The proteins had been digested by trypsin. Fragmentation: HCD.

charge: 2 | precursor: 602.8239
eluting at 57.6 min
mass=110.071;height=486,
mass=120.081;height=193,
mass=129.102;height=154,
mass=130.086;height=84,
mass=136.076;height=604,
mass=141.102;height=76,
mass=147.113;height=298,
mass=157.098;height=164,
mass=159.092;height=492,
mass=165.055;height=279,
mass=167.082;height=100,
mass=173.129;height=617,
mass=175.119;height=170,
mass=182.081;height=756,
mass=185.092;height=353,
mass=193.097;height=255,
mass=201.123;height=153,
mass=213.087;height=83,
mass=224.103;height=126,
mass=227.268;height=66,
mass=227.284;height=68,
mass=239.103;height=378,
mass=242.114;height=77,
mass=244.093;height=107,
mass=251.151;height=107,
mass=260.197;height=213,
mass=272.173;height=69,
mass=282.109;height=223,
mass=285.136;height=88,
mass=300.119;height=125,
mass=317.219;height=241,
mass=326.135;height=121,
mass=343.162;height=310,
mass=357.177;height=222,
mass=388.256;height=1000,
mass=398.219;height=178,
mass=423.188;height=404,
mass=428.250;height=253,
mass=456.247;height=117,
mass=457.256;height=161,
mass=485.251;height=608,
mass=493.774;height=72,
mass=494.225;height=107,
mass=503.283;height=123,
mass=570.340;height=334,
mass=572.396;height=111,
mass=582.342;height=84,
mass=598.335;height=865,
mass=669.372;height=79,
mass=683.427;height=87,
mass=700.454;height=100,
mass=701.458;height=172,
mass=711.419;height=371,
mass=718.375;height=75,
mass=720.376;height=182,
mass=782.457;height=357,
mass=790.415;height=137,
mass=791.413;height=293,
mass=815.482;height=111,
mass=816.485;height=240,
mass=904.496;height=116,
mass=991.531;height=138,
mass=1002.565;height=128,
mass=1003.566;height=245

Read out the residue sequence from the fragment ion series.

The neutral mass is 1203.633 Da for the 2+ precursor at m/z 602.8239.

y ladder from the C-terminus, baseline water + proton = 19.018:
y1 182.081: +163.063 = Y
y2 239.103: +57.022 = G
y3 326.135: +87.032 = S
y4 423.188: +97.053 = P
y5 494.225: +71.037 = A
From the last y ion to the intact peptide (MH+): 710.42 = a gap, not read here

For the b series, read from the N-terminus and start from a proton (1.007):
b2 201.123: +200.116 = a gap (could be L/I + S, or T + V, in either order)
b4 485.251: +284.128 = a gap (could be F + H, in either order)
b5 598.335: +113.084 = L/I
b6 711.419: +113.084 = L/I
b7 782.457: +71.038 = A

What the steps support is <gap 200.116><gap 284.128>LLAPSGY; they leave the rest open. Leu and Ile weigh the same, so both are written L.

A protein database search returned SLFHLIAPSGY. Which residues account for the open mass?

200.116 = SL (calculated 200.116)
284.128 = FH (calculated 284.127)
Its calculated mass is 1203.629 Da, and the precursor gives 1203.633.

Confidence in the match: 0.99
Peak annotations: 110.071: immonium H | 120.081: immonium F | 136.076: immonium Y | 157.098: internal PS-CO | 167.082: internal PS-H2O | 173.129: a2 | 182.081: y1 | 185.092: internal PS | 201.123: b2 | 224.103: internal PSG-H2O | 239.103: y2 | 242.114: internal PSG | 251.151: internal HL | 285.136: internal FH | 326.135: y3 | 398.219: internal LFH | 423.188: y4 | 457.256: a4 | 485.251: b4 | 494.225: y5 | 503.283: b10-H2O^2+ | 570.340: a5 | 598.335: b5 | 683.427: a6 | 711.419: b6 | 782.457: b7